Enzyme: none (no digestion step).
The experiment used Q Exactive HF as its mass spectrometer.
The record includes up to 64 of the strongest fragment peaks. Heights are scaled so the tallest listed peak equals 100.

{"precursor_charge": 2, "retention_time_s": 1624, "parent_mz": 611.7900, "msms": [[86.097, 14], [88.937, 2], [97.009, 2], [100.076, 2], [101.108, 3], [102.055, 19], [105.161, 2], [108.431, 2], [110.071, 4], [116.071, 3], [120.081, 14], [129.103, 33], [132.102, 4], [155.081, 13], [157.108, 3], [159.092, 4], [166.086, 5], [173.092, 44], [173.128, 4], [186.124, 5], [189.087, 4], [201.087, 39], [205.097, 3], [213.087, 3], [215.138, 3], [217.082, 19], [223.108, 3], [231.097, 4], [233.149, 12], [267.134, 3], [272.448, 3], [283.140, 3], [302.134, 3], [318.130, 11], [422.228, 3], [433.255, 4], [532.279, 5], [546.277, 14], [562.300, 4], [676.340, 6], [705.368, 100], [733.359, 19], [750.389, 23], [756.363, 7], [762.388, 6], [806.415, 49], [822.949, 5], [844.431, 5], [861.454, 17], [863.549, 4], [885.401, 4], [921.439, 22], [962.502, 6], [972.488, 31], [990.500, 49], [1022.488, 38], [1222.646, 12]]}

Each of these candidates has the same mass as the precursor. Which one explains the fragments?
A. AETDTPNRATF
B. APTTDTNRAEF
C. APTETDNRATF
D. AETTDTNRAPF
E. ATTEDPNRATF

AETDTPNRATF, choice A. b and y ion matches: 9 for A, 1 for B, 3 for C, 6 for D and 5 for E.

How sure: 99%
Peak identities: 166.086 -> y1; 267.134 -> y2; 705.368 -> y6; 806.415 -> y7; 921.439 -> y8; 1022.488 -> y9; 201.087 -> b2; 302.134 -> b3; 885.401 -> b8; 173.092 -> a2; 189.087 -> TD-CO internal; 213.087 -> ET-H2O internal; 217.082 -> TD internal; 231.097 -> ET internal; 318.130 -> TDT internal; 102.055 -> imm. E; 120.081 -> imm. F